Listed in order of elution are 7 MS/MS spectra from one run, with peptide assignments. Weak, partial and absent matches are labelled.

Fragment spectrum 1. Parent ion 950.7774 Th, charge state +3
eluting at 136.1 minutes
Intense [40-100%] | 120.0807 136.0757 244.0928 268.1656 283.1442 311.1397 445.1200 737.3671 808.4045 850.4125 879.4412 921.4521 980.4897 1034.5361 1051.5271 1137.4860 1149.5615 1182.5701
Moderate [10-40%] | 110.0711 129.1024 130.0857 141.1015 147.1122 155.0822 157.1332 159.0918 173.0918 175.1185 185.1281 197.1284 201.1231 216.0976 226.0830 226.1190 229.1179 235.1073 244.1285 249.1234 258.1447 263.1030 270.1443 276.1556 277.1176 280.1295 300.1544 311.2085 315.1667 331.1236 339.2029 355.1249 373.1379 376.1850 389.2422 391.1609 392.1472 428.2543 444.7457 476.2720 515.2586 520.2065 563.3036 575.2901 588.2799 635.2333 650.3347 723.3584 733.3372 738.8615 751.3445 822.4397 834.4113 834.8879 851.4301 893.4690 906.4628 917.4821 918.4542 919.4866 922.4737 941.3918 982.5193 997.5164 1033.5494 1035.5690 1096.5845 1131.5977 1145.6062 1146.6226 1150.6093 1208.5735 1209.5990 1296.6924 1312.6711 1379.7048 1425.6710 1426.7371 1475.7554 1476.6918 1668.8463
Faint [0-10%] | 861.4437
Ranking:
* EK[+57.0215]LC[+57.0215]YVALDFENEMATAASSSSLEK	70%
Interpreted peaks: 120.0807 = Imm-F; 129.1024 = y1-H2O; 130.0857 = y1-NH3; 136.0757 = Imm-Y; 147.1122 = y1; 155.0822 = int AT-H2O; 157.1332 = int AL-CO; 173.0918 = int AT; 185.1281 = int AL; 201.1231 = int SL; 216.0976 = int EN-CO; 226.0830 = int EN-H2O; 226.1190 = int ATA-H2O; 229.1179 = int LD; 235.1073 = int DF-CO; 244.0928 = int EN; 244.1285 = int ATA; 249.1234 = int FE-CO; 258.1447 = y2-H2O; 263.1030 = int DF; 276.1556 = y2; 277.1176 = int FE; 300.1544 = int ALD; 315.1667 = b2; 355.1249 = int ENE-H2O; 373.1379 = int ENE; 376.1850 = int LDF; 389.2422 = y3; 391.1609 = int FEN; 392.1472 = int DFE; 428.2543 = b3; 476.2720 = y4; 520.2065 = int FENE; 563.3036 = y5; 575.2901 = b9 2+; 588.2799 = b4; 650.3347 = y6; 723.3584 = a5; 733.3372 = b5-H2O; 737.3671 = y7; 751.3445 = b5; 808.4045 = y8; 834.8879 = b13 2+; 850.4125 = b6; 851.4301 = b6 M+1; 879.4412 = y9; 921.4521 = b7; 980.4897 = y10; 1034.5361 = b8; 1051.5271 = y11; 1149.5615 = b9; 1182.5701 = y12; 1425.6710 = b11

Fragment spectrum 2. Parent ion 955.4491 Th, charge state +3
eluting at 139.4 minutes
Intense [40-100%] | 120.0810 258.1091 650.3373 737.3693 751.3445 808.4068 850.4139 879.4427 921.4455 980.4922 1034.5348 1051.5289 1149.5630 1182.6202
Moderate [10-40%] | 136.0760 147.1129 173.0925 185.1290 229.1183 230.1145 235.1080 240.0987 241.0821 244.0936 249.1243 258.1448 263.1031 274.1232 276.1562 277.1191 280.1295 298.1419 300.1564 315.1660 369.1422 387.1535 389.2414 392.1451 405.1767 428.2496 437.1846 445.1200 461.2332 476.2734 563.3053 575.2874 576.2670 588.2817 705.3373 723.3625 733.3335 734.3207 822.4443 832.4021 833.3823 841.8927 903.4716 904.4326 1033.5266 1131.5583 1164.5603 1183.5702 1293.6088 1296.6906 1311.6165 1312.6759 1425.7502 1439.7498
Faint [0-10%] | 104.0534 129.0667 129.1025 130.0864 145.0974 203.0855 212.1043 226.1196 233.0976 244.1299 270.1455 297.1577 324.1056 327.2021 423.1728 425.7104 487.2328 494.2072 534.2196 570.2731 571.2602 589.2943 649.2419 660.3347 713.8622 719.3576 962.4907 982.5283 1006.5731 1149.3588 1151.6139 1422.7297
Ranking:
* EK[+57.0215]LC[+57.0215]YVALDFEQEMATAASSSSLEK	70%
Interpreted peaks: 104.0534 = Imm-M; 120.0810 = Imm-F; 129.1025 = y1-H2O; 130.0864 = y1-NH3; 136.0760 = Imm-Y; 145.0974 = int AT-CO; 147.1129 = y1; 173.0925 = int AT; 185.1290 = int AL; 203.0855 = int MA; 212.1043 = int AAS-H2O; 226.1196 = int ATA-H2O; 229.1183 = int LD; 230.1145 = int AAS; 235.1080 = int DF-CO; 240.0987 = int EQ-H2O; 244.1299 = int ATA; 249.1243 = int FE-CO; 258.1091 = int EQ; 258.1448 = y2-H2O; 263.1031 = int DF; 274.1232 = int LC[+57.0215]; 276.1562 = y2; 277.1191 = int FE; 297.1577 = b2-H2O; 298.1419 = b2-NH3; 300.1564 = int ALD; 315.1660 = b2; 324.1056 = int C[+57.0215]Y; 369.1422 = int EQE-H2O; 387.1535 = int EQE; 389.2414 = y3; 392.1451 = int DFE; 405.1767 = int FEQ; 423.1728 = int C[+57.0215]YV; 425.7104 = b6 2+; 428.2496 = b3; 437.1846 = int LC[+57.0215]Y; 461.2332 = b7 2+; 476.2734 = y4; 494.2072 = int C[+57.0215]YVA; 534.2196 = int FEQE; 563.3053 = y5; 570.2731 = b4-H2O; 571.2602 = b4-NH3; 575.2874 = b9 2+; 588.2817 = b4; 589.2943 = b4 M+1; 650.3373 = y6; 719.3576 = y7-H2O; 733.3335 = b5-H2O; 734.3207 = b5-NH3; 737.3693 = y7; 751.3445 = b5; 808.4068 = y8; 832.4021 = b6-H2O; 833.3823 = b6-NH3; 841.8927 = b13 2+; 850.4139 = b6; 879.4427 = y9; 904.4326 = b7-NH3; 921.4455 = b7; 980.4922 = y10; 1033.5266 = y11-H2O; 1034.5348 = b8; 1051.5289 = y11; 1131.5583 = b9-H2O; 1149.5630 = b9; 1164.5603 = y12-H2O; 1293.6088 = y13-H2O; 1311.6165 = y13

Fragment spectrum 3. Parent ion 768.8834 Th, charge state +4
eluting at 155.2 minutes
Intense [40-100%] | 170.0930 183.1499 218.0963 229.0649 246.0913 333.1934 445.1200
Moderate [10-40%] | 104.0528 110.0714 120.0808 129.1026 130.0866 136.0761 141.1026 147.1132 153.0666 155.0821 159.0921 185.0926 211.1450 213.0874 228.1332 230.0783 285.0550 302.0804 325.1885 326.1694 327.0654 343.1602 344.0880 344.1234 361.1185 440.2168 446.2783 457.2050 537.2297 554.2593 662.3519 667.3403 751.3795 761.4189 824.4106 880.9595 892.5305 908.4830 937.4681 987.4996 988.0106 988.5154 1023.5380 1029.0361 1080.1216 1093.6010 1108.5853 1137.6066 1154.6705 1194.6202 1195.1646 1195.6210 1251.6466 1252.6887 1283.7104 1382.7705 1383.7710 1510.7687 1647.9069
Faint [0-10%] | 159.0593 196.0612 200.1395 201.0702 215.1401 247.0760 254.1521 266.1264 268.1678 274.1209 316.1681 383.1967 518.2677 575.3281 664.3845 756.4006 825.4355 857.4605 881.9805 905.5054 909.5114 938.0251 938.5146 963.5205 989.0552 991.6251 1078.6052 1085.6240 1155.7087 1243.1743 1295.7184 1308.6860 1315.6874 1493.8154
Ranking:
* NMDPLNDNIATLLHQSSDK[+57.0215]FVSELWK	90%
Protein: Myosin-9 (MYH9, P35579)
Order taken from the database: N1-M2, P4-L5, D7-I9, T11-L12, Q15-D18
Interpreted peaks: 104.0528 = Imm-M; 110.0714 = Imm-H; 120.0808 = Imm-F; 129.1026 = y1-H2O; 130.0866 = y1-NH3; 147.1132 = y1; 159.0921 = Imm-W; 183.1499 = int PL-CO; 185.0926 = int DP-CO; 200.1395 = int LN-CO; 211.1450 = int PL; 213.0874 = int DP; 215.1401 = int TL; 218.0963 = a2; 228.1332 = int LN; 229.0649 = b2-NH3; 230.0783 = int ND; 246.0913 = b2; 247.0760 = int MD; 266.1264 = int HQ; 316.1681 = y2-NH3; 325.1885 = int PLN; 326.1694 = int DPL; 333.1934 = y2; 343.1602 = int LND; 344.0880 = b3-NH3; 344.1234 = int MDP; 361.1185 = b3; 440.2168 = int DPLN; 446.2783 = y3; 457.2050 = int LNDN; 554.2593 = int PLNDN; 575.3281 = y4; 662.3519 = y5; 667.3403 = int PLNDNI; 761.4189 = y6; 824.4106 = y13 2+; 880.9595 = y14 2+; 908.4830 = y7; 988.0106 = y16 2+; 988.5154 = y16 2+ M+1; 1023.5380 = y17 2+; 1093.6010 = y8; 1194.6202 = y20 2+; 1251.6466 = y21 2+; 1510.7687 = y12

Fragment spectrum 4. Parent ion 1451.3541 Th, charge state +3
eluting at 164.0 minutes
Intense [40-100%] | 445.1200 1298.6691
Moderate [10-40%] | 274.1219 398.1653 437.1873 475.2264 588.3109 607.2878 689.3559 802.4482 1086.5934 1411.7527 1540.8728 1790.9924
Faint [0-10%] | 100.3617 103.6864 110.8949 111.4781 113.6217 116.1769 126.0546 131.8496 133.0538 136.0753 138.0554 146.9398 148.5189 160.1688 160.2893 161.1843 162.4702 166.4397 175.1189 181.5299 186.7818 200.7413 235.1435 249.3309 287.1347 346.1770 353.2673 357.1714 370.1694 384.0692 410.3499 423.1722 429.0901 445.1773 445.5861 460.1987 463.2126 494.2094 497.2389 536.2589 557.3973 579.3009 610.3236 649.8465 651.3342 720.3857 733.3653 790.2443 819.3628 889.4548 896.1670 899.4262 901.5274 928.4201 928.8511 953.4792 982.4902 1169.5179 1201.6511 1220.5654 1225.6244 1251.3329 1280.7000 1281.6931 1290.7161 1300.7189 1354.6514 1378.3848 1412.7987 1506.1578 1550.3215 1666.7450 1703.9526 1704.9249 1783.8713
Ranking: not identified

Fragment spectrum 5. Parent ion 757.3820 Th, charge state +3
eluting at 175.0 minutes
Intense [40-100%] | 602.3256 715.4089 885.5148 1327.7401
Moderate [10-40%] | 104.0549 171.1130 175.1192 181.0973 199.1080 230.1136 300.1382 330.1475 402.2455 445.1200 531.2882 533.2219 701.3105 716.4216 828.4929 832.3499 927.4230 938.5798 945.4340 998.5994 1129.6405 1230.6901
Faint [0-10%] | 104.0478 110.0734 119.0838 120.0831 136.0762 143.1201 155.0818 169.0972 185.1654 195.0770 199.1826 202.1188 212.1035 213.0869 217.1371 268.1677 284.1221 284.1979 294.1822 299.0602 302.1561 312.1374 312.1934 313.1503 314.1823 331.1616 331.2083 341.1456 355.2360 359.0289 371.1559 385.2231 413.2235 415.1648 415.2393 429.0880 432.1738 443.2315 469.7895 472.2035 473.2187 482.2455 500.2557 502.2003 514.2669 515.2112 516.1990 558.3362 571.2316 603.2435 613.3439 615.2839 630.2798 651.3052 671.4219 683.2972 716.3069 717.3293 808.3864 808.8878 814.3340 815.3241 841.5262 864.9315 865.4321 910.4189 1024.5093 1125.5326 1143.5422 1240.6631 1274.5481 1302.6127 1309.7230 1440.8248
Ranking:
* GGAAGMAGAGAGAGARGGAAAGVEARAR picked at isotope +1	60%
* GPPGPQGPPGEIGFPGQPGAKGDR	5%
Interpreted peaks for the leading candidate: 104.0549 = Imm-M; 175.1192 = y1; 385.2231 = y3-NH3; 402.2455 = y3; 415.2393 = y8 2+; 602.3256 = y5; 683.2972 = b10-H2O; 701.3105 = b10; 1440.8248 = y16

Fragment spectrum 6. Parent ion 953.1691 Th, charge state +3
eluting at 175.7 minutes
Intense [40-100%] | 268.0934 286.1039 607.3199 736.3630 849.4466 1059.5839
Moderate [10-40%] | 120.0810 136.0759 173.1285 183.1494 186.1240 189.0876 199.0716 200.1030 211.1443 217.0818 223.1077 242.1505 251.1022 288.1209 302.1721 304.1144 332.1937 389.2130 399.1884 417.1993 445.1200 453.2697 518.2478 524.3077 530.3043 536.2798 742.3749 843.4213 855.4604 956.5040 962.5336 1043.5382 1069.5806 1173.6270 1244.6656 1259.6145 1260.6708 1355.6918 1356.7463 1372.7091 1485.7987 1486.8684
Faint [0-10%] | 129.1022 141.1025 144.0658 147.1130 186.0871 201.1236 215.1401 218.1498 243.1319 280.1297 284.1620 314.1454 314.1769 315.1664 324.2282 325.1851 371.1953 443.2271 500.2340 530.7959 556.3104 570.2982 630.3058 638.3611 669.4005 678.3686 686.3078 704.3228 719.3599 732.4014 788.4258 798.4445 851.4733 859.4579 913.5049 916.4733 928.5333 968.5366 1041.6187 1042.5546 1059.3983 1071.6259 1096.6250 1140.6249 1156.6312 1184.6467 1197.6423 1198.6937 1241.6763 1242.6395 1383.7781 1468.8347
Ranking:
* DTSITGELEK[+57.0215]QLLQANPILEAFGNAK	70%
Interpreted peaks: 120.0810 = Imm-F; 129.1022 = y1-H2O; 147.1130 = y1; 183.1494 = int PI-CO; 186.0871 = int AN; 189.0876 = a2; 199.0716 = b2-H2O; 200.1030 = int QA; 201.1236 = y2-NH3; 211.1443 = int PI; 215.1401 = int IT; 217.0818 = b2; 218.1498 = y2; 242.1505 = int QL; 243.1319 = int EL; 284.1620 = int TSI-H2O; 286.1039 = b3-H2O; 288.1209 = int TGE; 302.1721 = int TSI; 304.1144 = b3; 314.1454 = int QAN; 314.1769 = y3-H2O; 315.1664 = y3-NH3; 324.2282 = int PIL; 325.1851 = int NPI; 332.1937 = y3; 389.2130 = y4; 399.1884 = b4-H2O; 417.1993 = b4; 443.2271 = int EK[+57.0215]Q; 453.2697 = int PILE; 500.2340 = b5-H2O; 518.2478 = b5; 524.3077 = int PILEA; 536.2798 = y5; 556.3104 = int LEK[+57.0215]Q; 607.3199 = y6; 630.3058 = b11 2+; 736.3630 = y7; 849.4466 = y8; 855.4604 = y16-NH3 2+; 962.5336 = y9; 1042.5546 = y10-NH3; 1059.5839 = y10; 1173.6270 = y11; 1244.6656 = y12; 1259.6145 = b11; 1372.7091 = b12

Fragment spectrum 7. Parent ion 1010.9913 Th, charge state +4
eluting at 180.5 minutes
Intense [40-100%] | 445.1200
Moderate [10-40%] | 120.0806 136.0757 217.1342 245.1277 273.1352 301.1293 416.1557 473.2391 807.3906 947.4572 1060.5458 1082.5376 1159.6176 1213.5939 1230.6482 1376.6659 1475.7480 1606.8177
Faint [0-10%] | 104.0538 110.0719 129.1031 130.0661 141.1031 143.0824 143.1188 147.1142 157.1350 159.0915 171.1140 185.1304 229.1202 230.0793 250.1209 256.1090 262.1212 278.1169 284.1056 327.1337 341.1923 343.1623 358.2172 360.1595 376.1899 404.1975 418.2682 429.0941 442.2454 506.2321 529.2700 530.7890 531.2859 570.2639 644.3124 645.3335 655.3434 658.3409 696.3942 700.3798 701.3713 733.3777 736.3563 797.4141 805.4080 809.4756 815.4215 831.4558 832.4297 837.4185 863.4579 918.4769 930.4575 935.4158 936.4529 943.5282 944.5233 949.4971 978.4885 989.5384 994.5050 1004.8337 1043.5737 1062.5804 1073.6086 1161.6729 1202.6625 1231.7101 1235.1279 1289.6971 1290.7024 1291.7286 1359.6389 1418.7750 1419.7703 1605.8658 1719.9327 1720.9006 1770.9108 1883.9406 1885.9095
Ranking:
* AAFNSGK[+57.0215]VDIVAINDPFIDLNYMVYMFQYDSTHGK	35%
Interpreted peaks: 104.0538 = Imm-M; 110.0719 = Imm-H; 120.0806 = Imm-F; 129.1031 = y1-H2O; 136.0757 = Imm-Y; 143.0824 = b2; 147.1142 = y1; 327.1337 = int NDP; 341.1923 = y3; 343.1623 = int IND; 358.2172 = int PFI; 360.1595 = int DPF; 376.1899 = int FID; 404.1975 = b4; 442.2454 = y4; 473.2391 = int DPFI; 506.2321 = int DLNY; 529.2700 = y5; 530.7890 = b10 2+; 531.2859 = b10 2+ M+1; 644.3124 = y6; 700.3798 = int PFIDLN; 701.3713 = int PFIDLN M+1; 733.3777 = b7; 807.3906 = y7; 815.4215 = b8-NH3; 832.4297 = b8; 930.4575 = b9-NH3; 935.4158 = y8; 947.4572 = b9; 994.5050 = y25 3+; 1060.5458 = b10; 1082.5376 = y9; 1159.6176 = b11; 1202.6625 = a12; 1213.5939 = b12-NH3; 1230.6482 = b12

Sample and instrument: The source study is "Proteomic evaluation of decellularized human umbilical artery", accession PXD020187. Material from Homo sapiens was analysed. Cleaved with trypsin. MS instrument: LTQ | fragmentation: HCD.